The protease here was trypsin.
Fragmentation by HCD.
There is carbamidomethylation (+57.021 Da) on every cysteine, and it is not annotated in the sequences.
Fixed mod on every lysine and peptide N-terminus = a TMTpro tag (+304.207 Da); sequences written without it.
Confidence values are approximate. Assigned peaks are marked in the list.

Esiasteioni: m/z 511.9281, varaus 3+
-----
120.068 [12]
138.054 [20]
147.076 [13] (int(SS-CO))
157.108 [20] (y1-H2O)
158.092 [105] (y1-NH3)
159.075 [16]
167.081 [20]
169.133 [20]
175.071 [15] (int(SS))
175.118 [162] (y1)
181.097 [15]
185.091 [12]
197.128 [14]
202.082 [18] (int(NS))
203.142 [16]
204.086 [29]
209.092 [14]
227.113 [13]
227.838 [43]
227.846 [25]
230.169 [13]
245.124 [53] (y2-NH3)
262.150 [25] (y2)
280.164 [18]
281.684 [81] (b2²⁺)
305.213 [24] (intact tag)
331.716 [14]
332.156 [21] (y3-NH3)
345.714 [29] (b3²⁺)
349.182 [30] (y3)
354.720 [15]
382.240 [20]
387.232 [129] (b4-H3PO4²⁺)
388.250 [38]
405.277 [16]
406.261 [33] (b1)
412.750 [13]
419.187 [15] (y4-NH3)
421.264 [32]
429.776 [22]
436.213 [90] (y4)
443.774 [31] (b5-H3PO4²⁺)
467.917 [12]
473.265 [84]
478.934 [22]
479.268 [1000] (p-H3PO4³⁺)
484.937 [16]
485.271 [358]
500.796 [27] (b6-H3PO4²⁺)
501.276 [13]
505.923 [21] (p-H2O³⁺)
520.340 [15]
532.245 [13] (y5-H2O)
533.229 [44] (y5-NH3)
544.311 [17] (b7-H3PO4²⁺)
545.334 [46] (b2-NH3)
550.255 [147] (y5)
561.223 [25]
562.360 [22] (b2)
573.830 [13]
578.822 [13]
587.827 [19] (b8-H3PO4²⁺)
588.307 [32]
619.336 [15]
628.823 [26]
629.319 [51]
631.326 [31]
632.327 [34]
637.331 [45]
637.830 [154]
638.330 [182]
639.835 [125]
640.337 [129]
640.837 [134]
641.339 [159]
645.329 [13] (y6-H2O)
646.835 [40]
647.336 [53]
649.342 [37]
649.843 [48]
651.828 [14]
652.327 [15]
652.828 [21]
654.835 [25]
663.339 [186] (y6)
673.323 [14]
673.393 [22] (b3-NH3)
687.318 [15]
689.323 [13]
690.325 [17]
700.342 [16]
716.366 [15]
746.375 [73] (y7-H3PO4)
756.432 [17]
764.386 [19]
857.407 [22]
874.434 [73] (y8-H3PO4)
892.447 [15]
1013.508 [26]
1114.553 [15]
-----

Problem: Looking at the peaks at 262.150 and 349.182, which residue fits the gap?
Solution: Gap: 87.032 | Match: serine (S) | Residue mass: 87.032

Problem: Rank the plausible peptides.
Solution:
  TRQT(ph)LNSSSR | secure, 99%

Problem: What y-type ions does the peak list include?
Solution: y1, y2, y3, y4, y5 and y6.

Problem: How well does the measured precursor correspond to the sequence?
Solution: Calculated m/z 511.9284 implies an error of -0.5 ppm.

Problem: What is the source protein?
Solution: Isoform 1 of Rho guanine nucleotide exchange factor 7 (ARHGEF7, Q14155-1), residues 548 to 557 (other genes whose proteins hold it: 1).

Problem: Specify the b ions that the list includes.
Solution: b1, b2 and b3.